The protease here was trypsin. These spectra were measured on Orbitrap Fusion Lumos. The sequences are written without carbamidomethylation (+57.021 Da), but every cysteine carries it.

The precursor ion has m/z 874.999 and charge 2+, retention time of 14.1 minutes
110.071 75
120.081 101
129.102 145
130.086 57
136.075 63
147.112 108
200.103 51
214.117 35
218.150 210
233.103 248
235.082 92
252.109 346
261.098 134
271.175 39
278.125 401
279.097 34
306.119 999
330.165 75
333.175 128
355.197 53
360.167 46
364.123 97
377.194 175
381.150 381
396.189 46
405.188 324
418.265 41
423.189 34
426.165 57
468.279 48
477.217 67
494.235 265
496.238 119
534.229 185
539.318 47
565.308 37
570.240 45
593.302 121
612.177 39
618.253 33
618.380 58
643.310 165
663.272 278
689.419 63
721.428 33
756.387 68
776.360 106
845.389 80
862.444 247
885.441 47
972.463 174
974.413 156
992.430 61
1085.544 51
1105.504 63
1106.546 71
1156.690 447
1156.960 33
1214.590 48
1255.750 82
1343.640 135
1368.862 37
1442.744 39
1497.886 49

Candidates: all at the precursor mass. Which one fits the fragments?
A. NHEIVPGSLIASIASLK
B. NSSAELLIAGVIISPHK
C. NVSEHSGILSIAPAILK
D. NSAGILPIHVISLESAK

Choice A (NHEIVPGSLIASIASLK).

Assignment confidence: 99%
Labelled peaks: 110.071 immonium H, 129.102 y1-18, 130.086 y1-17, 147.112 y1, 235.082 b2-17, 252.109 b2, 355.197 int(PGSL), 364.123 b3-17, 381.150 b3, 418.265 y4, 468.279 int(PGSLI), 494.235 b4, 539.318 int(PGSLIA), 565.308 a5, 593.302 b5, 618.380 y6, 689.419 y7, 1156.690 y12, 1255.750 y13, 1497.886 y15